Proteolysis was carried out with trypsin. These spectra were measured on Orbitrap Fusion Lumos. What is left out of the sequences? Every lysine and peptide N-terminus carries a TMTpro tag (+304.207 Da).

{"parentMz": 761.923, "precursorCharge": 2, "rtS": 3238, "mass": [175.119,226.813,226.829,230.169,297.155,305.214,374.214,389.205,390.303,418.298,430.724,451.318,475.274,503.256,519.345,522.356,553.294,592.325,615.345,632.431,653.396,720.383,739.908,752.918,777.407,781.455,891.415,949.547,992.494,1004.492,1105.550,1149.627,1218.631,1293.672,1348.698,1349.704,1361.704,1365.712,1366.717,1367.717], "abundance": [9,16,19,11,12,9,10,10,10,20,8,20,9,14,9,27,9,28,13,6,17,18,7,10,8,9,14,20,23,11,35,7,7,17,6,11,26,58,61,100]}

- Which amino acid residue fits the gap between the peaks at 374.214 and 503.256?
  Subtraction gives 129.042, which matches the residue mass of glutamate (E) (129.043).

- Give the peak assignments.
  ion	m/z
y1 +R	175.119
y3 +QA	374.214
y4 +E	503.256
y8	891.415
y9 +L	1004.492
y10 +T	1105.550
b1 +L	418.298
b2 +T	519.345
b3 +L	632.431
b8	1149.627
a1	390.303
p-H2O++	752.918
tag ion	305.214

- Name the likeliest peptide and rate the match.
  LTLTASEEQAR [0.99]
Another precursor seems to contribute: TADQGTNIQTPAQMAK, charge 3, m/z 761.75; its peaks: y1 451.318, y2 522.356, b3 592.325, y3 653.396, b4 720.383, b5 777.407, y4 781.455, y6 949.547, b7 992.494